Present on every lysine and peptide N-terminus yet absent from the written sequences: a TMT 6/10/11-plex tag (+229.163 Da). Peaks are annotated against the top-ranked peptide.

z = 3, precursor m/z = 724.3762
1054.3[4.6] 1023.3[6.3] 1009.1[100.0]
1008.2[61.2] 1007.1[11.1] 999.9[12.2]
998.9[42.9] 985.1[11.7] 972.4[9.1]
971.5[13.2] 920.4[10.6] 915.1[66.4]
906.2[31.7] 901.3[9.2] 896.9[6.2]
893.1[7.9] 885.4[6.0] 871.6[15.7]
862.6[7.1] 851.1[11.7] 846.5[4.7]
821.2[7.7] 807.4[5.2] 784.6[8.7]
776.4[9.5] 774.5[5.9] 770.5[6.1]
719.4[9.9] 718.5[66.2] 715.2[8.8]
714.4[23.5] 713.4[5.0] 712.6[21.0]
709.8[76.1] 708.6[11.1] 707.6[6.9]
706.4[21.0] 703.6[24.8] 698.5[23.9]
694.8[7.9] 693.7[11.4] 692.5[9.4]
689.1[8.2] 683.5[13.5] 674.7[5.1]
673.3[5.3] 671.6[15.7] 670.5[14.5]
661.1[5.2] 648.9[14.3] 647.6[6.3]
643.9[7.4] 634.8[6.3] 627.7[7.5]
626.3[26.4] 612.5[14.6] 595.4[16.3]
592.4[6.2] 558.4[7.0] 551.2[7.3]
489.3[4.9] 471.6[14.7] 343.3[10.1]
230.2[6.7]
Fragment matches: {"y(9)": 920.4, "y(12)^2": 643.9, "y(15)^2": 807.4, "y(16)^2": 851.1, "b(3)": 558.4, "b(4)": 671.6, "b(5)": 784.6, "b(9)^2": 626.3, "b(10)^2": 683.5, "b(12)^2": 770.5, "b(14)^2": 871.6, "b(17)^2": 998.9, "b(14)-H2O^2": 862.6, "b(1) or y(3)": 343.3, "b(15)-H2O^2 or y(17)-H2O^2": 906.2, "y(17)^2 or b(15)^2": 915.1, "precursor-H2O^3": 718.5}
Best match: LQSLLTSQENSSTTSPAR + a sodium ion in place of a proton (+21.982 Da) (site open)
How sure: 90%
Other possibilities: none
From protein: Complement component receptor 1-like protein (Cr1l, Q64735)
Residues: 458-475
Protein's organism: Mus musculus
Precursor neutral mass: 2170.107 Da

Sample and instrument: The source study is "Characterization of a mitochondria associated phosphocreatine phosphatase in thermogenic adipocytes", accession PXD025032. Sample source (organism): Mus musculus. The study asks what enzyme drives futile creatine cycling in thermogenic fat cells. A purified mitochondrial fraction with phosphocreatine hydrolase activity was analysed by quantitative proteomics, identifying TNAP, and adipose tissue from mice with adipocyte TNAP depletion was compared with controls. Samples were TMTpro-multiplexed, so each run holds several conditions. Protease: trypsin. The instrument was Orbitrap Fusion Lumos, and the fragmentation method was CID. Fragment masses are of low resolution, good to about 0.5 m/z.